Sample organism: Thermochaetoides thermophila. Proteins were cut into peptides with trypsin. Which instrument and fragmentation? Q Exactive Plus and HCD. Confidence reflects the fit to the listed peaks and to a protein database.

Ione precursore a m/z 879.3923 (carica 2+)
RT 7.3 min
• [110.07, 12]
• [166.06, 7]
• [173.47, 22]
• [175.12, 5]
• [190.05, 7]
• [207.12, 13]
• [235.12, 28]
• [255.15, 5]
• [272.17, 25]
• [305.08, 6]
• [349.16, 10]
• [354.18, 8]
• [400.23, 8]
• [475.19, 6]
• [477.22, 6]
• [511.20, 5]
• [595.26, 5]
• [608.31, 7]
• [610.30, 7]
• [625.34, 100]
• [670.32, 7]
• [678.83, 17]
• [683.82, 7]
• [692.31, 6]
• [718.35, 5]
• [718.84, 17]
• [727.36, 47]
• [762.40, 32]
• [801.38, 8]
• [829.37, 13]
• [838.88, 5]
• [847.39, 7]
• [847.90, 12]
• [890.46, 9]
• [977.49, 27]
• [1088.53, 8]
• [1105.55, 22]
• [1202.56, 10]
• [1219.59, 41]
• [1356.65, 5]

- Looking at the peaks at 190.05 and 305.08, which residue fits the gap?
  Subtraction gives 115.03, which matches the residue mass of aspartate (D) (115.03).

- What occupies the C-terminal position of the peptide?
  R, arginine.

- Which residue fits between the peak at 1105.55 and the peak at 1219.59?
  The distance between the peaks is 114.04, which fits the residue mass of asparagine (N), 114.04.

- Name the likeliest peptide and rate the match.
  (ac)-M(ox)DPHNQSQHPQQPR
Conf.: 99%

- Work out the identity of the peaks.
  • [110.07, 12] imm(H)
• [166.06, 7] none
• [173.47, 22] none
• [175.12, 5] y1
• [190.05, 7] b1
• [207.12, 13] internal PH-CO
• [235.12, 28] internal PH
• [255.15, 5] y2-NH3
• [272.17, 25] y2
• [305.08, 6] b2
• [349.16, 10] internal PHN
• [354.18, 8] internal PQQ
• [400.23, 8] y3
• [475.19, 6] b4-CH4SO
• [477.22, 6] internal PHNQ
• [511.20, 5] none
• [595.26, 5] none
• [608.31, 7] y5-NH3
• [610.30, 7] y10^2
• [625.34, 100] y5
• [670.32, 7] y11-NH3^2
• [678.83, 17] y11^2
• [683.82, 7] none
• [692.31, 6] internal PHNQSQ
• [718.35, 5] y12-H2O^2
• [718.84, 17] y12-NH3^2
• [727.36, 47] y12^2
• [762.40, 32] y6
• [801.38, 8] none
• [829.37, 13] none
• [838.88, 5] none
• [847.39, 7] precursor-CH4SO^2
• [847.90, 12] precursor-CH4SO^2 iso1
• [890.46, 9] y7
• [977.49, 27] y8
• [1088.53, 8] y9-NH3
• [1105.55, 22] y9
• [1202.56, 10] y10-NH3
• [1219.59, 41] y10
• [1356.65, 5] y11

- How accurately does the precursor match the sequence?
  The theoretical value, m/z 879.3923, yields a relative error of 0.0 ppm.

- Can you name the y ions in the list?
  y1, y2, y3, y5, y6, y7, y8, y9, y10, y11 and y12.